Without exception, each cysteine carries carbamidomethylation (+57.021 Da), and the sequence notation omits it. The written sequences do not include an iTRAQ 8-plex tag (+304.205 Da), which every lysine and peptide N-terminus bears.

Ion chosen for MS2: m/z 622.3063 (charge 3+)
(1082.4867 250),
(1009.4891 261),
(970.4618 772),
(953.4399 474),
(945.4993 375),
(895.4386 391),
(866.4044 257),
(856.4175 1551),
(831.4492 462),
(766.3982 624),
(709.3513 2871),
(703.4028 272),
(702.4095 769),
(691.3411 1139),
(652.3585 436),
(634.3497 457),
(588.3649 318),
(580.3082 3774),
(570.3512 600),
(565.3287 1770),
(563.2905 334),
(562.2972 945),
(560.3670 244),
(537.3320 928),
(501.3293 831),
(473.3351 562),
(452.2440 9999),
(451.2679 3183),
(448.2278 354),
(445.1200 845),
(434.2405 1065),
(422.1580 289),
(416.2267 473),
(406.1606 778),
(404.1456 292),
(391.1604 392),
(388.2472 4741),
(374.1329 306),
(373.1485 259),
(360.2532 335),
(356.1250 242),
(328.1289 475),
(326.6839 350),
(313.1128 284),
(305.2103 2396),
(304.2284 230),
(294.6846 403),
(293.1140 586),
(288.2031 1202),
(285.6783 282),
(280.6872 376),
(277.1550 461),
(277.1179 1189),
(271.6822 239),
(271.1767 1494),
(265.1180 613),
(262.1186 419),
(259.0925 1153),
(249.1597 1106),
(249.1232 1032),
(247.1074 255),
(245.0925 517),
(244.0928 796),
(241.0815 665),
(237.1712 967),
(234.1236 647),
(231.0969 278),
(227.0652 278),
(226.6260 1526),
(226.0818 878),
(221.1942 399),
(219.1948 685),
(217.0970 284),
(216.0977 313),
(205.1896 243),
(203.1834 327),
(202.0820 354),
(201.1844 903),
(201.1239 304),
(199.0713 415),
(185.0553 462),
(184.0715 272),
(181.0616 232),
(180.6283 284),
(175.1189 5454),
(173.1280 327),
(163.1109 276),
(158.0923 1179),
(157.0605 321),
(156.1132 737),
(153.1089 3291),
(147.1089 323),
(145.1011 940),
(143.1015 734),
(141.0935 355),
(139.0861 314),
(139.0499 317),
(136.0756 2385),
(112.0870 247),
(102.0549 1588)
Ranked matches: {"M(ox)LSNENFEEYLR": "99%"}
Elemental formula: C74[13C]7H125N20[15N]O27S
Protein match: Retinol-binding protein 1 (Rbp1, P02696)
Location: 11-22
Peak labels:
mz,ion
452.2440,b1
175.1189,y1
580.3082,y4
451.2679,y3
709.3513,y5
305.2103,intact tag
136.0756,imm Y
565.3287,b2
102.0549,imm E
856.4175,y6
271.1767,y2-NH3
288.2031,y2
277.1179,int FE
158.0923,y1-NH3
259.0925,int EE
691.3411,y5-H2O
249.1597,int YL-CO
434.2405,y3-NH3
249.1232,int FE-CO
562.2972,y4-H2O
537.3320,a2
226.0818,int NE-H2O
501.3293,b2-CH4SO
244.0928,int NE
406.1606,int FEE
970.4618,y7
702.4095,b4-CH4SO
241.0815,int EE-H2O
234.1236,int NF-CO
766.3982,b4
265.1180,int EY-CO
293.1140,int EY
953.4399,y7-NH3
831.4492,b5-CH4SO
277.1550,int YL
634.3497,b3-H2O
652.3585,b3
262.1186,int NF
391.1604,int ENF
895.4386,b5
945.4993,b6-CH4SO
202.0820,int SN
563.2905,y4-NH3
173.1280,int LS-CO
588.3649,b3-CH4SO
216.0977,int NE-CO
201.1239,int LS
404.1456,int EEY-H2O
422.1580,int EEY
231.0969,int EE-CO
703.4028,b4-CH4SO isotope
184.0715,int SN-H2O
1009.4891,b6
373.1485,int ENF-H2O
1082.4867,y8-NH3
112.0870,imm R-NH3

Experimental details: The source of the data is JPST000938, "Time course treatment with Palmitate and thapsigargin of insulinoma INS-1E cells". The sample is from Rattus rattus. Sample details: material: INS-1E insulinoma cells; strain: INS-1E. Protease for the digest: trypsin. Which instrument and fragmentation? LTQ Orbitrap Velos and HCD.